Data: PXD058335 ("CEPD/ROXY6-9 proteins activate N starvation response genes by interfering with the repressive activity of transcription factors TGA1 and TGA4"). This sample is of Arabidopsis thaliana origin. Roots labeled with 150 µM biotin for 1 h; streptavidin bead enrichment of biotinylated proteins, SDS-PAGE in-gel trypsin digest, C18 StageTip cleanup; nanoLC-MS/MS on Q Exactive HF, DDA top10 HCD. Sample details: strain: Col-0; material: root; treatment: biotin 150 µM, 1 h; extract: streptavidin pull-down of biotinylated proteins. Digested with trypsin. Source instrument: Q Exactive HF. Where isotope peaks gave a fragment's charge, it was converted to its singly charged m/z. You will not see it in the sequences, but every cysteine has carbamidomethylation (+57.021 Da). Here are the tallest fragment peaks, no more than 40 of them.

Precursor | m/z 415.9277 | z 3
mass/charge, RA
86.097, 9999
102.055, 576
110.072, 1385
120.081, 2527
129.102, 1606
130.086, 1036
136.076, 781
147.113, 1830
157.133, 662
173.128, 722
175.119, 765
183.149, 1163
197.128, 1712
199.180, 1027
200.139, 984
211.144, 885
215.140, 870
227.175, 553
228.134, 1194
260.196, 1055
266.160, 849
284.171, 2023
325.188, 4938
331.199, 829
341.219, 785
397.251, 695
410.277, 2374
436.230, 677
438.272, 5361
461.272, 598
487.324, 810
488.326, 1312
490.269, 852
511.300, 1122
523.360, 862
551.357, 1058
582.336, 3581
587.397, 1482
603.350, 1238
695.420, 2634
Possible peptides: {"PLNIIIANIHK": "99%"}
Modified residues: none
Monoisotopic mass: 1244.7605 Da
Error: +0.6 ppm
Explained intensity: 73%
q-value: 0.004
Measured neutral mass: 1244.761 Da
Order not fixed by the main ion series: P1-L2, N8-I9
Interpreted peaks: y1 (147.11), y2 (284.17), y4 (511.30), y5 (582.34), y6 (695.42), b2 (211.14), b3 (325.19), b4 (438.27), b5 (551.36), y1-H2O (129.10), y1-NH3 (130.09), y2-H2O (266.16), a2 (183.15), a4 (410.28), a5 (523.36), int. II-CO (199.18), int. LN-CO (200.14), int. II (227.18), int. LN (228.13), int. LNI (341.22), int. ANIH (436.23), imm. L/I (86.10), imm. H (110.07)